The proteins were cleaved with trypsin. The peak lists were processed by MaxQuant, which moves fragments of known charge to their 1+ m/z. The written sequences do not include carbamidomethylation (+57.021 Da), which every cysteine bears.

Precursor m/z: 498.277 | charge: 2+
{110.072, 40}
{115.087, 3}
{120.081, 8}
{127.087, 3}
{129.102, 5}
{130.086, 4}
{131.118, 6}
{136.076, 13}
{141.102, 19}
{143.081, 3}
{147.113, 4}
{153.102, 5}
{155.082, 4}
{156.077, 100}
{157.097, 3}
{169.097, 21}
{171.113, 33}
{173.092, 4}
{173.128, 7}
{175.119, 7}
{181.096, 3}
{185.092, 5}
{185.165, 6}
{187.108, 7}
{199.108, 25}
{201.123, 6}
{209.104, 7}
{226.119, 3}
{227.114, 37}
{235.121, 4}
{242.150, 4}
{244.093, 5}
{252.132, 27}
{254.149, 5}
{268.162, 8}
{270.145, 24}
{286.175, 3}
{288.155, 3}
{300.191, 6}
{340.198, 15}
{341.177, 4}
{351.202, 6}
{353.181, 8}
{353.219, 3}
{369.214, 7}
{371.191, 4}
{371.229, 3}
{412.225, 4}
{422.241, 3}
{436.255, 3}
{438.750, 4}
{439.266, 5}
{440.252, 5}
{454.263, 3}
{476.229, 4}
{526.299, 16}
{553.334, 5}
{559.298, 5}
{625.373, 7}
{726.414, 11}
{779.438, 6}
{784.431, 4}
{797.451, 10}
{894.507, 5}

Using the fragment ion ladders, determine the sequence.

With m/z 498.277 and charge 2+, the precursor has a neutral mass of 994.539 Da.

y fragments, read from the C-terminus, starting with one water and one proton (19.018):
y1 156.077: +137.059 = H
y2 227.114: +71.037 = A
y3 340.198: +113.084 = L/I
y4 439.266: +99.068 = V
y5 526.299: +87.033 = S
y7 726.414: +200.115 = a gap, perhaps L/I + S, or T + V
y8 797.451: +71.037 = A
y9 894.507: +97.056 = P
Delta (MH+ - last y): 101.04 = T

The b-ion series, read from the N-terminus, with a start of 1.007 (one proton):
b2 199.108: +198.101 = a gap, perhaps P + T
b3 270.145: +71.037 = A
b4 371.191: +101.046 = T

b 371.191 plus y 526.299 differs from the neutral mass plus two protons by 99.06 = V

The peptide in the match is TPATVSVLAH, at 994.545 Da by calculation. These steps cannot tell L from I.

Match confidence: probable, 90%
Fragment annotation: y1 (156.077), Imm-H (110.072), y2 (227.114), a2 (171.113), b3-H2O (252.132), b2 (199.108), b3 (270.145), PA internal (169.097), PA-CO internal (141.102), y5 (526.299), y3 (340.198), y7 (726.414), y8 (797.451), b4-H2O (353.181), PATV internal (369.214), y2-H2O (209.104), TV-CO internal (173.128), VS internal (187.108), TV internal (201.123), SVL internal (300.191), y8-H2O (779.438), y4 (439.266), y9 (894.507), y9-H2O^2+ (438.750), AT-H2O internal (155.082), a3 (242.150), AT internal (173.092), b4 (371.191), b2-H2O (181.096), SVLA internal (371.229), VSV internal (286.175), TVS internal (288.155)